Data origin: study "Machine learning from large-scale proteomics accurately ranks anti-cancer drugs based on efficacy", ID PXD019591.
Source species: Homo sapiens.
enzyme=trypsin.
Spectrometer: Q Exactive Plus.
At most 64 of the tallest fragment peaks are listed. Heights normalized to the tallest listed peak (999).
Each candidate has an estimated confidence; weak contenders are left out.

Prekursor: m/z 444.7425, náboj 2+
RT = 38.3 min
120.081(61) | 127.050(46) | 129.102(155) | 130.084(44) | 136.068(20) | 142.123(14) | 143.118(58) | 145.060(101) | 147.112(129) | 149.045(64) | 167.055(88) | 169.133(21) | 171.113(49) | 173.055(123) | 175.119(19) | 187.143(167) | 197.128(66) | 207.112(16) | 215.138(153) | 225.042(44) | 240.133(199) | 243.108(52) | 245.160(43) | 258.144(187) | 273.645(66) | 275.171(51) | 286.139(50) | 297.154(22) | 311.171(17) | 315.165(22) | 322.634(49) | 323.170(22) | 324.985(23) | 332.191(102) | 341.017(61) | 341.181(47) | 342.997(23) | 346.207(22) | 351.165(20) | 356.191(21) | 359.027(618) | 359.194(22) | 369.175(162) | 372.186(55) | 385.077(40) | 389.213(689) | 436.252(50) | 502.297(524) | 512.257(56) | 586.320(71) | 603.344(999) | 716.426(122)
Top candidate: GDLTQVQK (0.99)
PTMs: none | Chemical formula: C37H65N11O14 | Theoretical neutral mass: 887.4712 Da | Precursor mass error: -0.9 ppm | Explained intensity: 53% | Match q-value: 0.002 | From protein: Dedicator of cytokinesis protein 5 (DOCK5, Q9H7D0) | Measured neutral mass: 887.470 Da | Cleavage: one end was not made by the enzyme | Stretches of unproven order: G1-D2, Q5-V6
Interpreted peaks:
mz,ion
129.102,y1-H2O+
130.084,y1-NH3+
145.060,a2+
147.112,y1+
173.055,b2+
187.143,int LT-CO
197.128,int LT-H2O
215.138,int LT
258.144,a3+
275.171,y2+
286.139,b3+
356.191,int QVQ
369.175,b4-H2O+
502.297,y4+
586.320,y5-NH3+
603.344,y5+
716.426,y6+